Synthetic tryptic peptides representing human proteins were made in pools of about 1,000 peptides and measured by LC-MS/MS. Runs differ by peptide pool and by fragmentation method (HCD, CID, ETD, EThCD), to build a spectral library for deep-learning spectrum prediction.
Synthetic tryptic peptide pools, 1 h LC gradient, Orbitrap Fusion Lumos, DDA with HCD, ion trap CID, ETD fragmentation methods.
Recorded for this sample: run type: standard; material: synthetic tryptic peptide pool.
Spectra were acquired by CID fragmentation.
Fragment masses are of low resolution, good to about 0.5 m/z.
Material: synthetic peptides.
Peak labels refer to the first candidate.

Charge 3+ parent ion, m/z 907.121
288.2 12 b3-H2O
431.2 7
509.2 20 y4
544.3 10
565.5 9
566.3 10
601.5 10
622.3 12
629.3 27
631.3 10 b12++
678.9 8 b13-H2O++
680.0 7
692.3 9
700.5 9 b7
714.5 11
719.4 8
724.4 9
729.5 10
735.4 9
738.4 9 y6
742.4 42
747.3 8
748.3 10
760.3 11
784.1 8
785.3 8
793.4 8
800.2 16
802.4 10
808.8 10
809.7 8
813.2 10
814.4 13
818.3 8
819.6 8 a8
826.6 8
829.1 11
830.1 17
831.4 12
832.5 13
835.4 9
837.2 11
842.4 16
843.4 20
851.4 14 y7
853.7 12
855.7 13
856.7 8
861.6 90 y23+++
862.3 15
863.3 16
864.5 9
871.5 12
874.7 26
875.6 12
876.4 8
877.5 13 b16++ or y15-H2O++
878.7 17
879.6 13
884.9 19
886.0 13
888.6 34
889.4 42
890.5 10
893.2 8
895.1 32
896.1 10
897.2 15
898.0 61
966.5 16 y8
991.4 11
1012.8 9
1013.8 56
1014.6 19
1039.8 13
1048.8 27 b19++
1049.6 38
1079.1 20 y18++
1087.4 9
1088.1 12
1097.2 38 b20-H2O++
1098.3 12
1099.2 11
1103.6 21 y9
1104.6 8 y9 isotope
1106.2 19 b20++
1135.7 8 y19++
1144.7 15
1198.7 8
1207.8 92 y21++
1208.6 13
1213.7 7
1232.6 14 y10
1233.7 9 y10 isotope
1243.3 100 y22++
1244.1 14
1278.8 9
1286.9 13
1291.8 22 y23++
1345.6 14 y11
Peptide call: HPAGSLHFTAEILLEHDINDSFQK
Chance of being right: 0.99
Mods: none
Molecular formula: C122H183N33O38
Intensity explained: 35%
Bond coverage: 15 of 23
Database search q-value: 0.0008
Measured neutral mass: 2718.341 Da
Order not shown by the fragments: G4-S5, F8-I12, S21-K24